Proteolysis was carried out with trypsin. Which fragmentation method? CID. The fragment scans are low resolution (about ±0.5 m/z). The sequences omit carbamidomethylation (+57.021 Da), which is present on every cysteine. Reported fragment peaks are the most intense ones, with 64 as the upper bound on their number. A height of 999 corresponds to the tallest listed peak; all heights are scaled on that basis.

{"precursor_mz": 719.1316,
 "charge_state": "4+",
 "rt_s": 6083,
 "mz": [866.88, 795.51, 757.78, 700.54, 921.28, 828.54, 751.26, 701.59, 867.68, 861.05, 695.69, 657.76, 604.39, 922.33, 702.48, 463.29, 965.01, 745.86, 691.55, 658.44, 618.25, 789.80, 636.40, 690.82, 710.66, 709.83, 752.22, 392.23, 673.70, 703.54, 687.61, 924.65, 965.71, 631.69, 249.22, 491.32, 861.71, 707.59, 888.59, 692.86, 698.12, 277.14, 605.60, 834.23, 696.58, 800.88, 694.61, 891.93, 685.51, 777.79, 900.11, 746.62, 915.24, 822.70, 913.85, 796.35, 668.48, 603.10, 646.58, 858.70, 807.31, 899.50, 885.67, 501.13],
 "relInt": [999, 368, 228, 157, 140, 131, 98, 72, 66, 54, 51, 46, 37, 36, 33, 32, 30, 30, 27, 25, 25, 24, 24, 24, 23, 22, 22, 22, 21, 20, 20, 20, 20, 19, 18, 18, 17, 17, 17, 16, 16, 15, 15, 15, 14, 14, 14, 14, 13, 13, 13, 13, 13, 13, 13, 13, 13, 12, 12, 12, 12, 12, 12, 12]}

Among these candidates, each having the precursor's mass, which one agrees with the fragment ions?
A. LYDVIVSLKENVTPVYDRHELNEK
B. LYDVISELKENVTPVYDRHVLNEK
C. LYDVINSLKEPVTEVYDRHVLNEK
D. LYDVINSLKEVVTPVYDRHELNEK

The answer is A. Matched b and y fragment ions: 20 for A, 13 for B, 14 for C and 17 for D.

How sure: 99%
Peaks accounted for: 392.23 -> b3, 604.39 -> b5, 687.61 -> b12++, 700.54 -> y11++, 751.26 -> y12++ or y6-H2O, 757.78 -> y19+++, 795.51 -> y20+++, 828.54 -> y21+++, 866.88 -> b22+++ or y22+++